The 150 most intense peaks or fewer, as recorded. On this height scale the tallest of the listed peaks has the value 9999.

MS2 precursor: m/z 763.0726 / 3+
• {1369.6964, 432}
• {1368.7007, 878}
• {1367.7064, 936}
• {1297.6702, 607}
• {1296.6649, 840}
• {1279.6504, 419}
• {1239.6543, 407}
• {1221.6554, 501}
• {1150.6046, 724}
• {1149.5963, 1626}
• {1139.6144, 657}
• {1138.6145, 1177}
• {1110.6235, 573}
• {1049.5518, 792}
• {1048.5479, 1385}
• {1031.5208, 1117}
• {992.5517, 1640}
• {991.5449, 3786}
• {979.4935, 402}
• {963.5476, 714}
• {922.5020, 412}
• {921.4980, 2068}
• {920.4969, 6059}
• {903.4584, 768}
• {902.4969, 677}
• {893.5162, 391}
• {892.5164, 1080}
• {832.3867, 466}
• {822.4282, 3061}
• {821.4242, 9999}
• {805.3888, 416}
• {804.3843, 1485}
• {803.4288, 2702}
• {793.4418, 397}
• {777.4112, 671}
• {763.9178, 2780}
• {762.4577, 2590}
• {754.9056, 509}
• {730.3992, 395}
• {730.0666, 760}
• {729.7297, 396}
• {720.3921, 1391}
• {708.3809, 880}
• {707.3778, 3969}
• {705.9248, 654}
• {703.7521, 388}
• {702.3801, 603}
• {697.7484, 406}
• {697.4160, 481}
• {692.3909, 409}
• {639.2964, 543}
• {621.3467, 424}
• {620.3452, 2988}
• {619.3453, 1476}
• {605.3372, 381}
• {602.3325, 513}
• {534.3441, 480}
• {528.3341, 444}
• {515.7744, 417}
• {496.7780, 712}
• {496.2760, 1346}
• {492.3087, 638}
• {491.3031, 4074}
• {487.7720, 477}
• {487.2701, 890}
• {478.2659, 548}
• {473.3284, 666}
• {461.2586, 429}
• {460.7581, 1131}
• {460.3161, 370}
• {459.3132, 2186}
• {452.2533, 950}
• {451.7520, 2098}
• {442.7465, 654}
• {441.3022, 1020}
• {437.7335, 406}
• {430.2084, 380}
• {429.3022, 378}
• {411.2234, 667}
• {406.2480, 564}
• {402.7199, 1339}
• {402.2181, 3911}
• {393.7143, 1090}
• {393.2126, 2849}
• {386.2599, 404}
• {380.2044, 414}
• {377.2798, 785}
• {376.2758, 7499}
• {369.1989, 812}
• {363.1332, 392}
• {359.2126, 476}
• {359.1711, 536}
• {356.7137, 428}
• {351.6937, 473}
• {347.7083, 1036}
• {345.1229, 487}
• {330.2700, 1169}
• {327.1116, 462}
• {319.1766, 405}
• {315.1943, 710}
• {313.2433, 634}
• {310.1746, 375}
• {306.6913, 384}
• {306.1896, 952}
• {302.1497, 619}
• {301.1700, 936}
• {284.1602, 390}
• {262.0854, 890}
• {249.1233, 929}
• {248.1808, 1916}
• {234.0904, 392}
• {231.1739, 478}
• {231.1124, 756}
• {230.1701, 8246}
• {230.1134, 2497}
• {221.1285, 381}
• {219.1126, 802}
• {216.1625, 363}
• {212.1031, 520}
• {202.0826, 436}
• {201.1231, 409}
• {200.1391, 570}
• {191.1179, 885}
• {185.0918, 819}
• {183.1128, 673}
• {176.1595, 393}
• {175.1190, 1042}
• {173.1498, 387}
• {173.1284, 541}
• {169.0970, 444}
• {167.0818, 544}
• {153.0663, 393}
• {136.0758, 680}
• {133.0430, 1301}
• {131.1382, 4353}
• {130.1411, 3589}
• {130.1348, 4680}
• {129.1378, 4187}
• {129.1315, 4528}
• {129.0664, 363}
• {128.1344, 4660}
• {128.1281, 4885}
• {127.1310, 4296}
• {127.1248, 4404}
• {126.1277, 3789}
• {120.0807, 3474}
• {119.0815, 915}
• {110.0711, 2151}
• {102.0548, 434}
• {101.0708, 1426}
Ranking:
#1 K[+229.1629]TC[+57.0215]TTVAFTQVNSEDK[+229.1629] (90%)
#2 [+229.1629]-KTC[+57.0215]TTVAFTQVNSEDK[+229.1629] (5%)
Modified residues: a TMT 6/10/11-plex tag on K1, carbamidomethylation on C3 and a TMT 6/10/11-plex tag on K16 | Chemical formula: C92[13C]8H165N23[15N]2O33S | Theoretical neutral mass: 2286.1931 Da | Mass error: +1.2 ppm | Matched intensity: 67% | Precursor neutral mass: 2286.196 Da
Matched peaks, assuming the first: 230.1701 [intact tag], 376.2758 [y1], 128.1281 [tag reporter], 130.1348 [tag reporter], 128.1344 [tag reporter], 129.1315 [tag reporter], 127.1248 [tag reporter], 131.1382 [tag reporter], 127.1310 [tag reporter], 129.1378 [tag reporter], 491.3031 [y2], 707.3778 [y4], 402.2181 [b5-H2O++], 126.1277 [tag reporter], 991.5449 [b7], 130.1411 [tag reporter], 120.0807 [F immonium], 620.3452 [y3], 803.4288 [b5-H2O], 230.1134 [int. TQ], 459.3132 [b2], 451.7520 [b6-H2O++], 992.5517 [b7 iso1], 1149.5963 [y8], 619.3453 [b3], 101.0708 [Q immonium], 720.3921 [b4], 1048.5479 [y7], 496.2760 [b7++], 402.7199 [b5-H2O++ iso1], 133.0430 [C(cam) immonium], 1138.6145 [b8], 330.2700 [a1], 460.7581 [b6++], 1031.5208 [y7-NH3], 441.3022 [b2-H2O], 452.2533 [b6-H2O++ iso1], 301.1700 [b3-H2O++], 249.1233 [int. FT], 262.0854 [int. TC[+57.0215]], 487.2701 [b7-H2O++], 191.1179 [int. AF-CO], 708.3809 [y4 iso1], 1296.6649 [y9], 219.1126 [int. AF], 1049.5518 [y7 iso1], 377.2798 [y1 iso1], 903.4584 [y6-NH3], 231.1124 [int. FT-H2O], 1150.6046 [y8 iso1], 963.5476 [a7], 496.7780 [b7++ iso1], 902.4969 [b6-H2O], 183.1128 [int. TV-H2O], 411.2234 [b5++], 1139.6144 [b8 iso1], 492.3087 [y2 iso1], 1297.6702 [y9 iso1], 702.3801 [b4-H2O], 1110.6235 [a8], 173.1284 [int. TV-CO], 212.1031 [int. TQ-H2O], 602.3325 [y3-H2O], 1221.6554 [b9-H2O], 345.1229 [int. TC[+57.0215]T-H2O], 231.1739 [intact tag iso1], 487.7720 [b7-H2O++ iso1], 351.6937 [b4-H2O++], 202.0826 [int. NS], 102.0548 [E immonium], 461.2586 [b6++ iso1], 621.3467 [y3 iso1], 515.7744 [y7-H2O++], 201.1231 [int. TV], 1239.6543 [b9], 234.0904 [int. TC[+57.0215]-CO], 363.1332 [int. TC[+57.0215]T], 221.1285 [int. FT-CO], 310.1746 [b3++], 460.3161 [b2 iso1]

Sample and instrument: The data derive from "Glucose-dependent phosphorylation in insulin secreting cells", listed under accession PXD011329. This one is from Rattus norvegicus. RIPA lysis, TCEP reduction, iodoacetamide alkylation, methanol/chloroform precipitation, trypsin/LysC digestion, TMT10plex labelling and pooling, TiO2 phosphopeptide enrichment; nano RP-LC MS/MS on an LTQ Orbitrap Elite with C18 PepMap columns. Experimental condition: strain: INS-1E; material: cell lysate; medium: Krebs-Ringer bicarbonate HEPES buffer; extract: TiO2 phosphopeptide-enriched; multiplexed conditions: high glucose 16.7 mM and low glucose 2.5 mM at 5, 30 and 60 min. Proteins were cut into peptides with trypsin. Acquisition was done on LTQ Orbitrap Elite.